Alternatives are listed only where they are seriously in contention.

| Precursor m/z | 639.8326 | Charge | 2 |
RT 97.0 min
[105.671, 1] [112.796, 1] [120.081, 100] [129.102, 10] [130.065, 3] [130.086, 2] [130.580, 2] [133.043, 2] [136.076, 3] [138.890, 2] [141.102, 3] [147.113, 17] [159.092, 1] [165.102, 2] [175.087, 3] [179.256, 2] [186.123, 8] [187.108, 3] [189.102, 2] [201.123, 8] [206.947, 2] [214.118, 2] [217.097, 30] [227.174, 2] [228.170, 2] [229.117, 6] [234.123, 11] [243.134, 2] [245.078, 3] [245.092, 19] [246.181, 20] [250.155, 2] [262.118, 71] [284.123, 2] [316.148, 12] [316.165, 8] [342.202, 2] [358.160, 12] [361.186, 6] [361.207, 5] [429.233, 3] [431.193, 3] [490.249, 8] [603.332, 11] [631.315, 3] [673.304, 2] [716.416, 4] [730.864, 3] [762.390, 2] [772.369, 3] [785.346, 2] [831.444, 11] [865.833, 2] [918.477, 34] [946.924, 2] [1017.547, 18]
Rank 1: FNVSDIIEDVK
How sure: very strong
Modified residues: none
Formula: C57H91N13O20
Theoretical neutral mass: 1277.6503 Da
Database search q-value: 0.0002
Protein match: ATP-dependent 6-phosphofructokinase (Bm8557, A0A0H5S2N9)
Location: 673-683
Measured neutral mass: 1277.651 Da
Order not shown by the fragments: F1-N2
Peak assignments:
120.081 immonium F
129.102 y1-H2O
130.086 y1-NH3
147.113 y1
186.123 int. NV-CO
187.108 int. VS
201.123 int. DI-CO
214.118 int. NV
227.174 int. II
228.170 y2-H2O
229.117 int. DI
234.123 a2
243.134 int. IE
245.078 int. ED
245.092 b2-NH3
246.181 y2
262.118 b2
316.148 int. SDI
342.202 int. DII
358.160 int. IED
361.186 b3
361.207 y3
429.233 int. SDII
431.193 b4-NH3
490.249 y4
603.332 y5
631.315 precursor-NH3 2+
716.416 y6
831.444 y7
918.477 y8
1017.547 y9

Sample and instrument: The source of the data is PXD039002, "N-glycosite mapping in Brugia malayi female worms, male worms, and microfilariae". The specimen is from Brugia malayi. The sample: material: whole worms; time: adult female; treatment: PNGase F deglycosylation in 18O water; extract: total tryptic peptides (no enrichment). Proteins were proteolysed with trypsin. Fragment spectra were generated by HCD and measured on Q Exactive.